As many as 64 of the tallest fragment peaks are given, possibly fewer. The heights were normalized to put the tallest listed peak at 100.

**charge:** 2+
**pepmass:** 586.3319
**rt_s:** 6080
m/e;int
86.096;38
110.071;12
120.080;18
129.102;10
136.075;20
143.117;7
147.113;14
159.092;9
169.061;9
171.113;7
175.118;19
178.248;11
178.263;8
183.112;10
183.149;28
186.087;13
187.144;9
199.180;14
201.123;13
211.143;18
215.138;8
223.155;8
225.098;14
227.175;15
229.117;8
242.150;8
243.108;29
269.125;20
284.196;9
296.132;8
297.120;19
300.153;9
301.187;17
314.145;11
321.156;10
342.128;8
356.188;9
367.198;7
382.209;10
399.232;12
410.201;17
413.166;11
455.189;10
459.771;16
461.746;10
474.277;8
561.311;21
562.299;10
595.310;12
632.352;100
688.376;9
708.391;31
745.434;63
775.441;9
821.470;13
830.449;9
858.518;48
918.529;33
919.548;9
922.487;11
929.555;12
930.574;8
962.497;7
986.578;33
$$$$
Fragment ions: 86.10 immonium L/I, 159.09 immonium W, 169.06 b2-NH3, 175.12 y1, 183.11 internal-SL-H2O, 186.09 b2, 199.18 internal-LI-CO, 201.12 internal-SL, 225.10 b3-H2O, 227.18 internal-LI, 242.15 internal-GAL, 243.11 b3, 296.13 b4-H2O, 297.12 b4-NH3, 314.15 b4, 410.20 b5-NH3, 474.28 y3, 561.31 y4, 632.35 y5, 745.43 y6, 858.52 y7, 929.56 y8, 986.58 y9
Assignment: ANGALIASLWR
Estimated confidence: 99%
Other possibilities: none found
PTMs: none
Monoisotopic mass: 1170.6509 Da
Bond coverage: 8 of 10
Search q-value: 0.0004
Observed mass: 1170.649 Da
Specificity: one end was not made by the enzyme
Order not shown by the fragments: A1-N2, L9-W10

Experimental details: Recorded for this sample: organism: Saccharomyces cerevisiae. Enzymatic digestion was performed using trypsin. Which fragmentation method? HCD.